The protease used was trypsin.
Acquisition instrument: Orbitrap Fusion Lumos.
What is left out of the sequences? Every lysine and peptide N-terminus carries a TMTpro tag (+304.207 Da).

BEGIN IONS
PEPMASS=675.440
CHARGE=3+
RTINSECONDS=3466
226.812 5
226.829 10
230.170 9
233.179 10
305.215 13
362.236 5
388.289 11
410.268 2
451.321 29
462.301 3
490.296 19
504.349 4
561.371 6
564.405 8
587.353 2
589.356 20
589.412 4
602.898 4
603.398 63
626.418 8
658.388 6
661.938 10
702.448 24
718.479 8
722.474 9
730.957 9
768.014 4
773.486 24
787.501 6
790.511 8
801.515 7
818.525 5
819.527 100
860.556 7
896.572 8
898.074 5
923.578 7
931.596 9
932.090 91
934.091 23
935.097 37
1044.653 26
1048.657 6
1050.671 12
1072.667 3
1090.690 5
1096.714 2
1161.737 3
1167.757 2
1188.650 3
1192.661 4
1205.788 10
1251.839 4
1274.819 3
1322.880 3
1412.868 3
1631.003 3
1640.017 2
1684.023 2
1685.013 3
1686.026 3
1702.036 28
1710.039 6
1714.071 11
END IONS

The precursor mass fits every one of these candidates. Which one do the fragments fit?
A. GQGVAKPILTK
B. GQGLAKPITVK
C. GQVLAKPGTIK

C: GQVLAKPGTIK.

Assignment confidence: very high, 99%
Identified fragments:
819.527 y5
603.398 b6(2+)
451.321 y1
702.448 b4
773.486 b5
490.296 b2
305.215 whole tag
1205.788 b6
661.938 y7(2+)
722.474 y4
730.957 b9(2+)
626.418 y6(2+)
718.479 y8(2+)
564.405 y2
801.515 y5-H2O
561.371 a3
787.501 b10(2+)
362.236 b1
768.014 y9(2+)
1251.839 y6
504.349 internal AK
462.301 a2
410.268 y5(2+)